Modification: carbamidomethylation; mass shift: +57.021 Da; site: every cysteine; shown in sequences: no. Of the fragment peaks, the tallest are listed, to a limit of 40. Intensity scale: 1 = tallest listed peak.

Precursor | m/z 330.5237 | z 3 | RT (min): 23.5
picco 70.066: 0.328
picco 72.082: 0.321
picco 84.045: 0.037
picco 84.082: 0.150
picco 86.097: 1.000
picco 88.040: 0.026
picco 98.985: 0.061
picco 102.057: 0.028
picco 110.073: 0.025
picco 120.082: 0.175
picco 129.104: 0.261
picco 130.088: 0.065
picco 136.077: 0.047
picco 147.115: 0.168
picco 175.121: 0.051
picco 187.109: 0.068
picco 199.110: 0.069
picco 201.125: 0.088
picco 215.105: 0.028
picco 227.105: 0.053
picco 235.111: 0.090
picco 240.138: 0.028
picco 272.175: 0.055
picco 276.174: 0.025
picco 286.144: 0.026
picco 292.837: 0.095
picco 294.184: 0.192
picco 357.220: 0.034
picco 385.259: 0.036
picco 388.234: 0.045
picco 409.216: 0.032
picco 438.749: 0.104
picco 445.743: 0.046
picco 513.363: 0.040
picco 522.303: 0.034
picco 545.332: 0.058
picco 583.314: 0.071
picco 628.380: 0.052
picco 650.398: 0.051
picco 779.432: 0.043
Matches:
  VDFDKLPR - 90%
Modifications: none
Formula: C45H72N12O13
Theoretical neutral mass: 988.5342 Da
Cleavages seen: 7 of 7
Source protein: E3 ubiquitin-protein ligase RNF213 (RNF213, Q63HN8)
Residues: 2363-2370
Organism: Homo sapiens
Peptide ends: one end was not made by the enzyme
Order not shown by the fragments: none
Marked peaks: 175.121 = y_1 +R | 272.175 = y_2 +P | 385.259 = y_3 +L | 513.363 = y_4 +K | 628.380 = y_5 +D | 388.234 = y_6^2+ +F | 445.743 = y_7^2+ +D | 215.105 = b_2 +VD | 187.109 = a_2 | 357.220 = int DKL | 70.066 = immonium P | 72.082 = immonium V | 84.082 = immonium K-NH3 | 86.097 = immonium L/I | 88.040 = immonium D | 120.082 = immonium F

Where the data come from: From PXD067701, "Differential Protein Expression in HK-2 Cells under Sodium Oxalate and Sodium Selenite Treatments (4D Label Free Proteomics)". Sampled organism(s): Homo sapiens. Sample conditions: strain: HK-2; material: cells. For digestion, trypsin was used. Mass spectrometer Q Exactive, fragmentation HCD.